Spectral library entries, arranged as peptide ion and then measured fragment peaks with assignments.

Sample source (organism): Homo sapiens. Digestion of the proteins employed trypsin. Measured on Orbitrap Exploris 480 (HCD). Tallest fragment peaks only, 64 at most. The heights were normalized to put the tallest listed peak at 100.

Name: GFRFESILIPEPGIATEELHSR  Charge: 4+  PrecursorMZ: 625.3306
- 120.081 <17> [imm. F]
- 127.087 <4> [internal PG-CO]
- 129.102 <12>
- 136.076 <12>
- 143.118 <8>
- 147.113 <5>
- 155.082 <28> [internal PG]
- 173.128 <6>
- 175.119 <10> [y1]
- 183.149 <6> [internal IP-CO]
- 199.108 <38> [internal PE-CO]
- 199.180 <7>
- 211.145 <4> [internal IP]
- 227.102 <37> [internal PE]
- 228.469 <18>
- 233.128 <6>
- 235.108 <6>
- 240.170 <6>
- 242.150 <5> [internal GIA]
- 262.153 <8> [y2]
- 263.103 <6>
- 268.165 <18> [internal PGI]
- 311.208 <5>
- 339.204 <8> [internal PGIA]
- 351.203 <4>
- 396.212 <4>
- 399.209 <9> [y3]
- 403.877 <10> [y11^3]
- 405.217 <9>
- 410.276 <4>
- 471.741 <5> [y8^2]
- 479.239 <5> [y13^3]
- 494.268 <5>
- 494.781 <5>
- 512.294 <9> [y4]
- 556.790 <5> [y10^2]
- 596.309 <13> [y11-H2O^2]
- 605.314 <100> [y11^2]
- 637.309 <7> [b5]
- 641.335 <11> [y5]
- 660.835 <4> [y12-H2O^2]
- 706.309 <5>
- 718.365 <11> [y13^2]
- 724.339 <16> [b6]
- 770.377 <14> [y6]
- 793.456 <10>
- 802.445 <5>
- 809.430 <18> [a7]
- 812.458 <15>
- 837.424 <51> [b7]
- 871.427 <30> [y7]
- 873.477 <6>
- 921.514 <5>
- 922.511 <22> [a8]
- 924.466 <5>
- 942.462 <45> [y8]
- 950.509 <75> [b8]
- 987.543 <5>
- 988.557 <8>
- 1035.596 <12> [a9]
- 1055.551 <8> [y9]
- 1063.593 <18> [b9]
- 1112.566 <14> [y10]
- 1209.621 <40> [y11]
Conf.: very strong

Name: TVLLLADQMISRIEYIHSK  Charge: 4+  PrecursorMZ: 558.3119
- 120.081 <46>
- 129.102 <32> [y1-H2O]
- 130.087 <7> [y1-NH3]
- 136.076 <21> [imm. Y]
- 143.118 <27>
- 147.113 <14> [y1]
- 157.061 <6>
- 157.134 <6>
- 171.114 <21>
- 173.129 <76> [a2]
- 175.119 <20>
- 185.129 <9>
- 185.165 <11>
- 187.108 <11>
- 199.181 <45>
- 200.103 <5>
- 201.124 <35> [b2]
- 204.101 <6>
- 204.135 <8>
- 213.160 <6>
- 215.103 <79>
- 217.135 <12>
- 225.098 <8>
- 226.118 <7>
- 227.177 <19>
- 228.134 <19>
- 228.477 <63>
- 234.145 <18> [y2]
- 270.183 <10>
- 286.138 <5>
- 288.203 <10>
- 299.169 <5>
- 300.191 <10>
- 314.208 <17> [b3]
- 328.187 <79>
- 335.685 <13>
- 371.204 <14> [y3]
- 390.165 <6>
- 464.783 <7>
- 484.212 <29>
- 489.279 <48>
- 490.276 <9>
- 560.316 <99>
- 566.807 <18> [y9^2]
- 623.352 <27> [y10^2]
- 671.351 <23>
- 672.342 <6>
- 688.373 <100>
- 707.302 <7>
- 744.386 <8> [y12-NH3^2]
- 752.900 <14> [y12^2]
- 787.445 <53>
- 810.408 <11> [y13^2]
- 810.929 <8>
- 818.518 <7>
- 837.440 <7>
- 845.928 <21> [y14^2]
- 846.442 <12>
- 859.412 <6>
- 870.371 <12>
- 900.529 <41>
- 902.481 <27> [y15^2]
- 946.568 <6>
- 1320.656 <10>
Conf.: very strong